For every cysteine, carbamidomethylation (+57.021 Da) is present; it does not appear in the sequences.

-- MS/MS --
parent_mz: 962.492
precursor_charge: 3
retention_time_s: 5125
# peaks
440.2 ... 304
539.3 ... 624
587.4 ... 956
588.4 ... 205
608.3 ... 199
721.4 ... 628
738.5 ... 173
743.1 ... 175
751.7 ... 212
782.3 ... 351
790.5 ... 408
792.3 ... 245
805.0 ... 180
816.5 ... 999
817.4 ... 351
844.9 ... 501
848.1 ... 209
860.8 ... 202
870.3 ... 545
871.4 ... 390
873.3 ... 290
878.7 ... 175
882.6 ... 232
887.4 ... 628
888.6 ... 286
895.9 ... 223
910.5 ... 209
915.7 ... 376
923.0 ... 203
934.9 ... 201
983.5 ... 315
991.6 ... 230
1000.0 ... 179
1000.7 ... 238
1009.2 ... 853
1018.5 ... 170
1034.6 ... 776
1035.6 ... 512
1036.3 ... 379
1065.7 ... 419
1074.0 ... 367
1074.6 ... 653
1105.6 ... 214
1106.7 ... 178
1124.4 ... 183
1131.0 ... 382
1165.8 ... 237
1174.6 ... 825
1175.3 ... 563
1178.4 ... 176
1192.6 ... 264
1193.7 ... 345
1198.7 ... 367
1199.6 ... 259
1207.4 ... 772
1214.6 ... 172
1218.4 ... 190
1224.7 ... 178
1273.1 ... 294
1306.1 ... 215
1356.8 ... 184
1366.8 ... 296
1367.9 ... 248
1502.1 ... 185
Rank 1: [-17.0265]-QTVQVSLMLNTWPVISAFANDPDVTR
Confidence: 0.99
Other contenders: n/a
Neutral mass: 2884.454 Da
Annotation: 816.5 is y7, 587.4 is y5, 1174.6 is y21++ or y11-H2O, 1034.6 is y9, 887.4 is y8, 721.4 is b7-H2O, 539.3 is b5, 844.9 is y15++, 1131.0 is y20++, 1074.0 is y19++, 1198.7 is b22++ or b11, 817.4 is y7 13C, 983.5 is b9, 440.2 is b4, 1366.8 is b12-H2O, 888.6 is y8 13C, 1192.6 is y11, 1367.9 is b12-H2O 13C, 1306.1 is b24++, 1105.6 is y10, 751.7 is y14++, 588.4 is y5 13C, 608.3 is b6-H2O, 1106.7 is y10 13C, 1214.6 is y22-H2O++

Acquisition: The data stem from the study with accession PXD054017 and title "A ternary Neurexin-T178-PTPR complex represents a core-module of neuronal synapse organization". Species in the dataset: Mus musculus and Rattus norvegicus. Sample conditions: material: brain membrane fraction; treatment: affinity purification with anti-NRX1-3; method: Orbitrap Elite, CID top10. The digesting enzyme was trypsin. Fragmentation = CID. Low-resolution MS/MS; allow 0.5 m/z on fragment masses.